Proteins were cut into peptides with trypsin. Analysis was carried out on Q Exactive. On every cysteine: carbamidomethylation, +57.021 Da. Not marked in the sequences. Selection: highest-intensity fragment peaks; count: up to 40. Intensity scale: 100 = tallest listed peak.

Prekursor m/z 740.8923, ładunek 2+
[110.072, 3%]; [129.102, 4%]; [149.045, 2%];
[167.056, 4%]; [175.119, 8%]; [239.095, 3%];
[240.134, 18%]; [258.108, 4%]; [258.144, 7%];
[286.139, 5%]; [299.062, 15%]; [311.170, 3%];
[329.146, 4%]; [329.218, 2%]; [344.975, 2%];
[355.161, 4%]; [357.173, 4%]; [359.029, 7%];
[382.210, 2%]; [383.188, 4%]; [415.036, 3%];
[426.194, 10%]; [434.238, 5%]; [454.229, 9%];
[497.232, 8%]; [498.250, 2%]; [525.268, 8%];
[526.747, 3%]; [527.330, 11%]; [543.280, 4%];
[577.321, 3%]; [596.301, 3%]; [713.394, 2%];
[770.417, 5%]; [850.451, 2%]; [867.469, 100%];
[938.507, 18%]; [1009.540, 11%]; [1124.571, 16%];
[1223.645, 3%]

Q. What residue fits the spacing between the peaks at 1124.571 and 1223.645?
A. Difference 99.074, in line with valine (V) (residue mass 99.068).

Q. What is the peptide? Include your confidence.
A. ASVVDAAPGGEPAAIR, probability 0.99

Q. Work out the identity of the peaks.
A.
m/z 175.119: y(1)
m/z 240.134: b(3)-H2O
m/z 258.108: DAA internal
m/z 258.144: b(3)
m/z 286.139: VDA internal
m/z 355.161: DAAP internal
m/z 434.238: y(9)++
m/z 454.229: b(5)-H2O
m/z 525.268: b(6)-H2O
m/z 527.330: y(5)
m/z 543.280: b(6)
m/z 596.301: b(7)-H2O
m/z 713.394: y(7)
m/z 770.417: y(8)
m/z 867.469: y(9)
m/z 938.507: y(10)
m/z 1009.540: y(11)
m/z 1124.571: y(12)
m/z 1223.645: y(13)

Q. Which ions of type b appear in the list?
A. b3 and b6.

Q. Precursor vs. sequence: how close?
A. The m/z should be 740.8914 in theory, so the error is +1.3 ppm.

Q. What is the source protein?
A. LUD domain-containing protein (FRAAL3347, Q0RKG7), residues 67 to 82.